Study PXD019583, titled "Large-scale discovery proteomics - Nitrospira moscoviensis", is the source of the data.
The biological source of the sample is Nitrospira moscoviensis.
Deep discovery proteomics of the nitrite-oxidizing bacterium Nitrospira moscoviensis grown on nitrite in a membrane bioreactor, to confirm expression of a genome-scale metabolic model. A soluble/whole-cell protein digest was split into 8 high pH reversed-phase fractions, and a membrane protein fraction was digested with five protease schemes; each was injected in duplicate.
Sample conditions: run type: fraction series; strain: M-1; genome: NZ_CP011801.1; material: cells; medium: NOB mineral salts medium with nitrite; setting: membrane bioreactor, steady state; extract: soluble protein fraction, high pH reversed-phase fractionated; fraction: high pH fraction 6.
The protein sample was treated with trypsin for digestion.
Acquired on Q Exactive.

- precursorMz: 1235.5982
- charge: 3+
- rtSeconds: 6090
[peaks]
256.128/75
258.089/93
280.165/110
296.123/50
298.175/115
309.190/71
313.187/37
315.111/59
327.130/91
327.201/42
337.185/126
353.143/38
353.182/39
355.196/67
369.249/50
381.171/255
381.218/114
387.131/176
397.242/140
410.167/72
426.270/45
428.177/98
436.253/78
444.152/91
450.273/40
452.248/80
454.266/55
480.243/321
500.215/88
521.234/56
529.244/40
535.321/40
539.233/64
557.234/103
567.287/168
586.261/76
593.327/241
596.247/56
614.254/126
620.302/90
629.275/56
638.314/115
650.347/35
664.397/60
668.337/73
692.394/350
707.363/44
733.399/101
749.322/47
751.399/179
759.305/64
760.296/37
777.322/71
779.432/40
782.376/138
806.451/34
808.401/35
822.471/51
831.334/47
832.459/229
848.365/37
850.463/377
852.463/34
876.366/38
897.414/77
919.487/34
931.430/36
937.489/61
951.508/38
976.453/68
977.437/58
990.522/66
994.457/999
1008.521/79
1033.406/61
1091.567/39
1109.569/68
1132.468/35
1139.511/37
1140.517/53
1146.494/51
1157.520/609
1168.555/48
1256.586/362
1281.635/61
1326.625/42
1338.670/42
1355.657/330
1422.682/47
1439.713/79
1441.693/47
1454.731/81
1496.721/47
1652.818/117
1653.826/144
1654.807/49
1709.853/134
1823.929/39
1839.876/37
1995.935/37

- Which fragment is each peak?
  {"256.13": "b3", "258.09": "int(PC[Carbamidomethyl])", "280.17": "int(PTV-H2O)", "298.18": "int(PTV)", "315.11": "int(GPC[Carbamidomethyl])", "327.13": "int(PDN)", "353.18": "b4", "355.20": "int(GPTV)", "381.22": "y3", "387.13": "int(PC[Carbamidomethyl]E)", "397.24": "int(PTVV)", "428.18": "int(PDNT)", "444.15": "int(GPC[Carbamidomethyl]E)", "480.24": "int(PPGEV)", "500.22": "int(PC[Carbamidomethyl]EL)", "521.23": "b6-H2O", "539.23": "b6", "557.23": "int(PC[Carbamidomethyl]ELG)", "567.29": "y4", "593.33": "int(PPGEVL)", "614.25": "int(PDNTW)", "620.30": "b7-H2O", "638.31": "b7", "668.34": "y5", "733.40": "b8-H2O", "751.40": "b8", "782.38": "y6", "822.47": "a9", "832.46": "b9-H2O", "850.46": "b9", "897.41": "y7", "919.49": "b10-H2O", "937.49": "b10", "976.45": "y8-H2O", "977.44": "y8-NH3", "990.52": "b11-H2O", "994.46": "y8", "1008.52": "b11", "1091.57": "b12-H2O", "1109.57": "b12", "1139.51": "y9-H2O", "1140.52": "y9-NH3", "1157.52": "y9", "1256.59": "y10", "1326.63": "b14", "1355.66": "y11", "1439.71": "b15", "1454.73": "y12", "1496.72": "b16", "1652.82": "y14", "1653.83": "y14 isotope", "1709.85": "y15", "1995.94": "b20"}

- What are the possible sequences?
  GTPPGEVLVSATGC[Carbamidomethyl]LGPC[Carbamidomethyl]ELGPTVVVYPDNTWYAK (near certain)

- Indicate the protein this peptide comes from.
  2Fe-2S Ferredoxin (NITMOv2_1739, A0A0K2GBB0), residues 44 to 78.

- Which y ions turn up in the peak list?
  y3, y4, y5, y6, y7, y8, y9, y10, y11, y12, y14 and y15.